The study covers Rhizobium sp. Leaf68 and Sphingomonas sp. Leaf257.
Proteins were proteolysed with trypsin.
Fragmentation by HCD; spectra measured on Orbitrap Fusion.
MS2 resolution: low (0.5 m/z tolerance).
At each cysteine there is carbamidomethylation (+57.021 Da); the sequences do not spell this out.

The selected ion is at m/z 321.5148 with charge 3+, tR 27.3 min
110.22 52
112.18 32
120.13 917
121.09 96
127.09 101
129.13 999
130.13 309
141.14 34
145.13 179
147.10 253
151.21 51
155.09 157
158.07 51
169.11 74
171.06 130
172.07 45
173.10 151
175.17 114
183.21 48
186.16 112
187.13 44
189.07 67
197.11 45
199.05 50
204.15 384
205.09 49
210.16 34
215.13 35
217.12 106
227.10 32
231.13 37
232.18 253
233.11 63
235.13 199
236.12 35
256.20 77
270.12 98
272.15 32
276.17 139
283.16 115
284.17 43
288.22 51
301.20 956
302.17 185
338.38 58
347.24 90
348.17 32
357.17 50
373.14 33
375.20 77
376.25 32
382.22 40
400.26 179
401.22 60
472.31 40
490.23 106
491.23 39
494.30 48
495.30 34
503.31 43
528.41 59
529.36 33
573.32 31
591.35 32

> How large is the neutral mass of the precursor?
The value is 961.523 Da, the product of (m/z − 1.00728) and 3.

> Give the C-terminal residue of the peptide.
Lysine, written K.

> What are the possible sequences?
1. ATDFKVPGK: 0.99

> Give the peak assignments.
147.10 is y1; 204.15 is y2; 301.20 is y3; 400.26 is y4; 528.41 is y5; 173.10 is b2; 288.22 is b3; 129.13 is y1-H2O; 186.16 is y2-H2O; 283.16 is y3-H2O; 155.09 is b2-H2O; 270.12 is b3-H2O; 145.13 is a2; 120.13 is imm. F; 401.22 is y4 iso1

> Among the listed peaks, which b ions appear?
b2 and b3.

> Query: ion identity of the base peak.
The identity of the m/z 129.13 peak is y1-H2O: the last residue (K), charge 1+ after loss of water.

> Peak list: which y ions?
y1, y2, y3, y4 and y5.